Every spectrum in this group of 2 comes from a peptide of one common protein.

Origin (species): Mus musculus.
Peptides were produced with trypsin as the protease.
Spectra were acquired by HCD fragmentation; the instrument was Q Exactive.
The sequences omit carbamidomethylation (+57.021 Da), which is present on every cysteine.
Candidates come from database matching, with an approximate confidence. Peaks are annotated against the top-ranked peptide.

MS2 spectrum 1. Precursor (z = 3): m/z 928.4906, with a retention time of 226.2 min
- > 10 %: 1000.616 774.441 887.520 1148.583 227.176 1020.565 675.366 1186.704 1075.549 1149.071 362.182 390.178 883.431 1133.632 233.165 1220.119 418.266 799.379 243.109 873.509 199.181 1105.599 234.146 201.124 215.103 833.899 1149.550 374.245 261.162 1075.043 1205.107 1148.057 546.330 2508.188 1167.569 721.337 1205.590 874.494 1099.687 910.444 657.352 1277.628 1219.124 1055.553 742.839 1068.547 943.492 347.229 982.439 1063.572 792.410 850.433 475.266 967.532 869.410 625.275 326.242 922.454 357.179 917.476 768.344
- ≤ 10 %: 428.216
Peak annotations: internal-LL-28 = 199.181 | y4-17^2+ = 201.124 | internal-LL = 227.176 | internal-FI-28 = 233.165 | y2 = 234.146 | b3 = 243.109 | internal-FI = 261.162 | internal-VLL = 326.242 | y3 = 347.229 | internal-VEQ = 357.179 | a4 = 362.182 | b4 = 390.178 | y4 = 418.266 | internal-VEQA = 428.216 | y5 = 546.330 | y6-18 = 657.352 | y6 = 675.366 | b14^2+ = 742.839 | y7 = 774.441 | b15^2+ = 799.379 | b16-18^2+ = 833.899 | b17-18^2+ = 883.431 | y8 = 887.520 | y9 = 1000.616 | y10 = 1099.687 | y11 = 1186.704 | b23^2+ = 1219.124
ID: AGNFIGWLHMDGANLSVLLVEQALSK (confidence 99%)

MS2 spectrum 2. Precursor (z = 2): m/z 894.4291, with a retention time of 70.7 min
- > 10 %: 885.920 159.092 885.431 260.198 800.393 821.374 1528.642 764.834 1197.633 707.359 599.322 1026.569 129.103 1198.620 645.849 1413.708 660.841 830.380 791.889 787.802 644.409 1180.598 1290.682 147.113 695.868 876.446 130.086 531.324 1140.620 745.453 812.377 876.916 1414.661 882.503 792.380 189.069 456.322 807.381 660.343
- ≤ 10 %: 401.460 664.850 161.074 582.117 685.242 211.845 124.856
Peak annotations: y1-18 = 129.103 | y1-17 = 130.086 | y1 = 147.113 | immonium W = 159.092 | a2 = 161.074 | b2 = 189.069 | y2 = 260.198 | y4 = 531.324 | y11^2+ = 599.322 | y5 = 644.409 | y13^2+ = 707.359 | y6 = 745.453 | b14^2+ = 764.834 | y14-17^2+ = 791.889 | y14^2+ = 800.393 | b15-18^2+ = 812.377 | b15^2+ = 821.374 | y7 = 882.503 | precursor-18^2+ = 885.431 | precursor-17^2+ = 885.920 | y9 = 1026.569 | y10 = 1140.620 | y11-17 = 1180.598 | y11 = 1197.633 | y13 = 1413.708 | b14 = 1528.642
ID: GMWSEGNGSHTIRDLK (confidence 99%)

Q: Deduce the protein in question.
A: Staphylococcal nuclease domain-containing protein 1 (Snd1, Q78PY7).

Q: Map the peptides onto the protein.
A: GMWSEGNGSHTIRDLK (162-177), AGNFIGWLHMDGANLSVLLVEQALSK (604-629).

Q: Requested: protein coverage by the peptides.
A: 42 of 910 amino acid residues (5%).